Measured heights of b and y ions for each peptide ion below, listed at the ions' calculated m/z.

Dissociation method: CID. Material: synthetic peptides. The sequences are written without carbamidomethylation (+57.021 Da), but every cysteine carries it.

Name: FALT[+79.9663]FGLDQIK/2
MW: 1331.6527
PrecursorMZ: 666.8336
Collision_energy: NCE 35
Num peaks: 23
219.113 24 b2
260.197 11 y2
308.687 6 y5++
332.197 13 b3
337.198 3 y6++
388.255 20 y3
410.732 2 y7++
501.239 13 y8++
503.282 70 y4
513.211 9 b4
557.781 82 y9++
593.299 13 y10++
616.366 39 y5
673.388 100 y6
717.301 2 b6
820.456 96 y7
830.385 1 b7
945.412 19 b8
1001.470 52 y8
1073.470 6 b9
1114.554 34 y9
1185.592 6 y10
1186.554 14 b10

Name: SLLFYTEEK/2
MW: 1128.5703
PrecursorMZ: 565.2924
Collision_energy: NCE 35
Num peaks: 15
201.123 30 b2
276.155 3 y2
314.207 37 b3
405.198 6 y3
461.276 20 b4
465.234 44 y7++
506.246 18 y4
521.776 2 y8++
624.339 7 b5
669.309 67 y5
725.387 4 b6
816.377 100 y6
854.429 2 b7
929.461 97 y7
983.472 3 b8

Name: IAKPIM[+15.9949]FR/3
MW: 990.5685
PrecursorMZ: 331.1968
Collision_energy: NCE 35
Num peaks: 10
157.115 7 b3++
175.119 3 y1
185.128 8 b2
313.223 2 b3
322.187 8 y2
340.183 5 y5++
404.231 47 y6++
439.749 100 y7++
469.223 2 y3
679.360 13 y5

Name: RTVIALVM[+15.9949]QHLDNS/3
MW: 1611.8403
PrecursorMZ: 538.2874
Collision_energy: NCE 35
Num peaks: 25
220.093 6 y2
271.176 2 b5++
327.719 9 b6++
335.120 2 y3
357.224 1 b3
377.253 17 b7++
430.682 6 y7++
448.204 7 y4
450.770 24 b8++
470.309 5 b4
480.216 8 y8++
514.800 6 b9++
541.346 10 b5
583.329 23 b10++
585.263 3 y5
639.871 33 b11++
654.430 34 b6
678.353 2 y12++
697.385 70 b12++
713.321 5 y6
753.498 14 b7
754.406 100 b13++
860.357 9 y7
900.534 1 b8
959.425 1 y8

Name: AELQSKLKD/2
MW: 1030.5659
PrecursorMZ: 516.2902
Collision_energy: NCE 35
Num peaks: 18
201.087 35 b2
262.140 13 y2
314.171 13 b3
329.182 4 b6++
359.708 2 y6++
375.224 10 y3
416.250 100 y7++
442.230 11 b4
449.771 41 b8++
480.772 15 y8++
503.319 9 y4
529.262 4 b5
590.351 41 y5
657.357 11 b6
718.409 27 y6
770.441 38 b7
831.493 30 y7
898.536 1 b8

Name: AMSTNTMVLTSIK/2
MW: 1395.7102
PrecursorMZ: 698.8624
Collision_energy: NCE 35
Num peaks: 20
203.085 6 b2
290.117 6 b3
347.229 29 y3
448.277 61 y4
505.208 13 b5
561.361 61 y5
597.824 52 y11++
606.255 10 b6
660.429 45 y6
663.344 13 y12++
737.296 6 b7
791.470 42 y7
836.364 16 b8
892.517 48 y8
949.448 19 b9
1006.560 35 y9
1050.496 13 b10
1107.608 26 y10
1194.640 100 y11
1250.612 3 b12

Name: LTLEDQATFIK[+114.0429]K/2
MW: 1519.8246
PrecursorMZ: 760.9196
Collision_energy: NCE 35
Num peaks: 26
215.139 1 b2
328.223 8 b3
389.251 44 y2
411.248 5 y6++
457.266 10 b4
475.277 2 y7++
502.335 28 y3
532.790 6 y8++
572.293 18 b5
597.312 9 y9++
649.403 43 y4
653.854 100 y10++
687.867 7 b11++
700.351 17 b6
704.378 96 y11++
750.451 53 y5
771.388 5 b7
821.488 50 y6
872.436 10 b8
949.547 39 y7
1019.504 12 b9
1064.573 55 y8
1132.589 12 b10
1193.616 35 y9
1306.700 13 y10
1374.726 25 b11

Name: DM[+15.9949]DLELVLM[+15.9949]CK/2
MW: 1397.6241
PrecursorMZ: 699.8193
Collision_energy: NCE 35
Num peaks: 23
263.070 7 b2
307.143 15 y2
333.669 1 y5++
378.097 21 b3
390.211 8 y6++
454.179 64 y3
454.733 16 y7++
491.181 18 b4
511.275 5 y8++
567.263 100 y4
568.788 28 y9++
620.223 35 b5
642.306 32 y10++
666.331 62 y5
733.307 29 b6
779.415 53 y6
832.376 65 b7
908.458 59 y7
945.460 36 b8
1021.542 11 y8
1092.495 13 b9
1136.569 20 y9
1252.526 12 b10

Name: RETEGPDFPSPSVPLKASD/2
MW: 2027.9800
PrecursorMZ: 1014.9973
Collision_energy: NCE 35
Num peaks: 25
420.209 6 y4
515.235 2 b9++
516.241 10 b4
573.263 2 b5
622.830 1 y12++
630.346 32 y6
729.414 2 y7
748.854 1 b14++
785.342 100 b7
869.444 2 b16++
904.963 29 b17++
913.499 12 y9
932.411 26 b8
948.479 15 b18++
1000.531 3 y10
1029.464 1 b9
1097.584 13 y11
1116.496 16 b10
1244.652 62 y12
1300.580 5 b12
1399.649 77 b13
1456.732 2 y14
1513.753 10 y15
1609.786 8 b15
1743.844 1 y17

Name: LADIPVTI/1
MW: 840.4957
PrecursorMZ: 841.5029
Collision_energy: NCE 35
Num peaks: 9
300.155 3 b3
413.239 6 b4
429.271 100 y4
510.292 2 b5
542.355 5 y5
609.361 21 b6
657.382 3 y6
710.408 29 b7
728.419 12 y7

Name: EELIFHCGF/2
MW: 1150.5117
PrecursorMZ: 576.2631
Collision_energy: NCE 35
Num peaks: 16
166.086 2 y1
223.108 2 y2
259.092 4 b2
372.177 6 b3
383.138 12 y3
390.679 4 y6++
447.221 7 y7++
485.261 7 b4
493.724 12 b8++
520.197 21 y4
632.329 3 b5
667.266 100 y5
769.388 3 b6
780.350 21 y6
893.434 8 y7
986.440 3 b8